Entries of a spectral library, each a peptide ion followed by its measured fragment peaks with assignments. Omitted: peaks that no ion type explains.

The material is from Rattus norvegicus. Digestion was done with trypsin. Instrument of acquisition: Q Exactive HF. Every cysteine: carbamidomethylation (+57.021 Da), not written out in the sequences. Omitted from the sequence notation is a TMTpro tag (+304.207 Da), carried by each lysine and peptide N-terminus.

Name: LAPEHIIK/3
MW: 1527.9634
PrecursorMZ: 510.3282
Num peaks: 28
110.0712 100 imm H
223.1553 5 int HI-CO
227.1026 1 int PE
251.1502 3 int HI
267.1088 3 int EH
305.2144 10 cleaved tag
346.1513 1 int PEH-H2O
364.1617 4 int PEH
390.3033 3 a1
407.7772 3 y4^2
418.2986 15 b1
435.2014 4 int APEH
451.3200 32 y1
477.2461 1 int PEHI
489.3357 36 b2
564.4039 52 y2
586.3883 3 b3
677.4885 20 y3
715.4312 79 b4
814.5471 3 y4
824.4952 13 a5
852.4897 45 b5
937.5790 2 a6
943.5902 1 y5
965.5740 5 b6
1040.6434 4 y6
1111.6801 2 y7
1528.9692 2 p
Estimated confidence: 0.99

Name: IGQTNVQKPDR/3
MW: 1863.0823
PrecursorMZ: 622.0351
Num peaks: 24
112.0869 1 imm R-NH3
175.1189 16 y1
305.2145 6 cleaved tag
370.1722 3 y3-NH3
387.1987 8 y3
390.3036 3 a1
418.2986 8 b1
475.3203 2 b2
603.3788 4 b3
704.4266 2 b4
802.4737 2 y4-NH3
917.5367 3 b6
930.5329 2 y5-NH3
947.5598 5 y5
1045.5974 2 b7
1046.6270 3 y6
1160.6698 4 y7
1261.7181 4 y8
1389.7791 3 y9
1429.7694 2 y10-NH3
1446.7986 22 y10
1449.9011 1 a8
1477.8990 5 b8
1864.0896 100 p
Estimated confidence: 0.99

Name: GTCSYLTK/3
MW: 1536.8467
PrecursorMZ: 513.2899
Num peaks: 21
136.0757 92 imm Y
187.1441 2 int LT-CO
215.1391 2 int LT
305.2146 11 cleaved tag
362.2367 8 b1
445.2738 4 b2-H2O
451.3202 68 y1
463.2838 17 b2
534.3566 4 y2-H2O
552.3680 100 y2
595.3171 7 a3
623.3137 25 b3
647.4420 14 y3-H2O
665.4522 31 y3
682.3493 13 a4
692.3350 47 b4-H2O
710.3455 73 b4
845.4142 6 a5
855.3991 3 b5-H2O
873.4093 12 b5
1087.5391 2 b7
Estimated confidence: 0.99

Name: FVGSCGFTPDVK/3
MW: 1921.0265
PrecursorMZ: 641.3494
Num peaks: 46
120.0808 67 imm F
171.1129 2 int TP-CO
177.1023 6 int GF-CO
181.0971 1 int TP-H2O
185.0921 8 int PD-CO
199.1078 2 int TP
205.0972 2 int GF
213.0871 24 int PD
218.0595 3 int CG
221.1286 2 int FT-CO
249.1235 6 int FT
305.2145 10 cleaved tag
306.1450 6 int GFT
312.1555 4 int PDV
314.1348 3 int TPD
365.1281 2 int CGF
424.2882 6 a1
432.2619 4 y5^2
451.3201 51 y1
452.2831 28 b1
523.3568 2 a2
550.3884 39 y2
551.3520 30 b2
608.3735 31 b3
647.4051 2 y3-H2O
665.4159 37 y3
667.4102 5 a4
677.3947 10 b4-H2O
695.4050 23 b4
744.4582 4 y4-H2O
762.4686 100 y4
827.4405 8 a5
837.4246 5 b5-H2O
845.5079 2 y5-H2O
855.4360 18 b5
863.5156 8 y5
884.4639 3 a6
894.4468 3 b6-H2O
912.4572 65 b6
992.5726 1 y6-H2O
1031.5310 15 a7
1059.5262 17 b7
1132.5793 3 a8
1142.5642 3 b8-H2O
1160.5736 13 b8
1354.6416 2 b10-H2O
Estimated confidence: 0.99